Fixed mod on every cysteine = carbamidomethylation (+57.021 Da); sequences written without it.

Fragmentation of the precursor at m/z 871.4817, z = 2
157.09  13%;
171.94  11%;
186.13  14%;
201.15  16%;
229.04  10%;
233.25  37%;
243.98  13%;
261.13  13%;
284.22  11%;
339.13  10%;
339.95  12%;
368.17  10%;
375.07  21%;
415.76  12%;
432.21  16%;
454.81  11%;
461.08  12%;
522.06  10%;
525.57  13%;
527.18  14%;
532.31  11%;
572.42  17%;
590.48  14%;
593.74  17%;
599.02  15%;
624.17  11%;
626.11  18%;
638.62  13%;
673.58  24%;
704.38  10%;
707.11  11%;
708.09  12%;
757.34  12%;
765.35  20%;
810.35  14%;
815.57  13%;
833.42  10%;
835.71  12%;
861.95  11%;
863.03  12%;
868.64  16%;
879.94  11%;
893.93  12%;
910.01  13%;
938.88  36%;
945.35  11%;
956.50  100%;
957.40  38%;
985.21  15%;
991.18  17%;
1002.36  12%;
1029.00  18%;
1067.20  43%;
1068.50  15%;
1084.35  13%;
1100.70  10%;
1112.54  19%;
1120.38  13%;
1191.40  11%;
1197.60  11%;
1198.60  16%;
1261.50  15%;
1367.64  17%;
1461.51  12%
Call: M[+15.9949]INGLLQPDSGQVLIK (prob. 0.90)
Modifications: oxidation on M1
Chemical formula: C76H132N20O24S
Calculated mass: 1740.9444 Da
Precursor mass error: +2.5 ppm
Cleavages seen: 6 of 15
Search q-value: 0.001
Protein: ABC transporter, ATP-binding protein (HMPREF0389_01510, D6GTS1)
Species: Filifactor alocis
Precursor neutral mass: 1740.949 Da
Identified fragments: 233.25 a2, 261.13 b2, 375.07 b3, 432.21 b4, 527.18 b5-18, 956.50 y9, 957.40 y9 isotope, 1068.50 b10-17, 1084.35 y10, 1197.60 y11, 1367.64 y13

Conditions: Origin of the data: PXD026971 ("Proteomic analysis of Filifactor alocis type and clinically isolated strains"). Sample from Filifactor alocis. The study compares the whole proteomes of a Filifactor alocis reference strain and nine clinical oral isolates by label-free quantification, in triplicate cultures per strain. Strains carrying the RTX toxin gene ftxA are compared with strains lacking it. Sample conditions: material: cells; medium: fastidious anaerobe agar; time: 3 days; extract: tryptic digest (PreOmics iST). Protease for the digest: trypsin. Measured on Orbitrap Fusion (HCD). Low-resolution MS/MS; allow 0.5 m/z on fragment masses.